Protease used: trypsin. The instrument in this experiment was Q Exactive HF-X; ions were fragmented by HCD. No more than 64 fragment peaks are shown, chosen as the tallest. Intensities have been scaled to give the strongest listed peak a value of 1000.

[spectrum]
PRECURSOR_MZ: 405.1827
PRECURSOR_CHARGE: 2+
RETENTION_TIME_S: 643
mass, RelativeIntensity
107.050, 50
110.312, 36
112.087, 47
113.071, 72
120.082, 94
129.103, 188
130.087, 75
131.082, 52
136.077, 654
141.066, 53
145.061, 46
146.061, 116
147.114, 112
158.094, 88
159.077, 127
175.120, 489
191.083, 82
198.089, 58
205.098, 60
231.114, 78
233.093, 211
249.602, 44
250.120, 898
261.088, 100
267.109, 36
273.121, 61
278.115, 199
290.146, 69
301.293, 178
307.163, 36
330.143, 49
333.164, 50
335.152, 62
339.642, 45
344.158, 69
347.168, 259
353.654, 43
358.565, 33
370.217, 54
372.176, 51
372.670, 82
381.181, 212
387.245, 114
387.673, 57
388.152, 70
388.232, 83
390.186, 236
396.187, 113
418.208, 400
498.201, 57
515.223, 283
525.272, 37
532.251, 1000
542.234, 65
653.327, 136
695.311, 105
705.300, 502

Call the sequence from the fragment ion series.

A precursor at m/z 405.1827 with charge 2+ means a neutral mass of 808.351 Da.

y fragments, read from the C-terminus, starting with one water and one proton (19.018):
y1 175.120: +156.102 = R
y2 290.146: +115.026 = D
y3 347.168: +57.022 = G
y4 418.208: +71.040 = A
y5 532.251: +114.043 = N
y6 695.311: +163.060 = Y
Going from the last y ion to the whole peptide (MH+): 114.05 = N

Peptide matched to the spectrum: NYNAGDR, computed mass 808.346 Da.

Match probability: 0.99
Assigned peaks: 175.120 is y1; 290.146 is y2; 347.168 is y3; 418.208 is y4; 532.251 is y5; 695.311 is y6; 278.115 is b2; 158.094 is y1-NH3; 273.121 is y2-NH3; 330.143 is y3-NH3; 515.223 is y5-NH3; 261.088 is b2-NH3; 250.120 is a2; 112.087 is imm R-NH3; 136.077 is imm Y